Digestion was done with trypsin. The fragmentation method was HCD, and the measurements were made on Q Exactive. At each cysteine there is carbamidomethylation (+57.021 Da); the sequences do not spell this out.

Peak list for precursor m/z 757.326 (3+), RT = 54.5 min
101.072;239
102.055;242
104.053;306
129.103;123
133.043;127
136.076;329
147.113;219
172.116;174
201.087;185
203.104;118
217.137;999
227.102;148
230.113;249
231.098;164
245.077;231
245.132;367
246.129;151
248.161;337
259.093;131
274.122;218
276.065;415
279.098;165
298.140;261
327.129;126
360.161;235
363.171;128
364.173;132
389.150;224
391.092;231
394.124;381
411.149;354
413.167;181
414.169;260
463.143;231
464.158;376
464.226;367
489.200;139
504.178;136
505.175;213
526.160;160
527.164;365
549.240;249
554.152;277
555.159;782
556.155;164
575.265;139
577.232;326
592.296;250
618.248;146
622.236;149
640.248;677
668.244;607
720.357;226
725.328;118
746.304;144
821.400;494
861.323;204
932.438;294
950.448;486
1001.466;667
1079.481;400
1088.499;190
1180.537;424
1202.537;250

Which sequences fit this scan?
MLDEEGADTQTEETQQSETK
Reliability: high

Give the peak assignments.
217.137 is a2; 821.400 is y7; 950.448 is y8; 1180.537 is y10; 1079.481 is y9; 245.132 is b2; 248.161 is y2; 104.053 is imm(M); 932.438 is y8-H2O; 592.296 is y5; 102.055 is imm(E); 101.072 is imm(Q); 360.161 is b3; 720.357 is y6; 147.113 is y1; 861.323 is b8; 618.248 is b5; 746.304 is b7; 575.265 is y5-NH3; 489.200 is b4; 129.103 is y1-H2O

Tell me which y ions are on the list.
y1, y2, y5, y6, y7, y8, y9 and y10.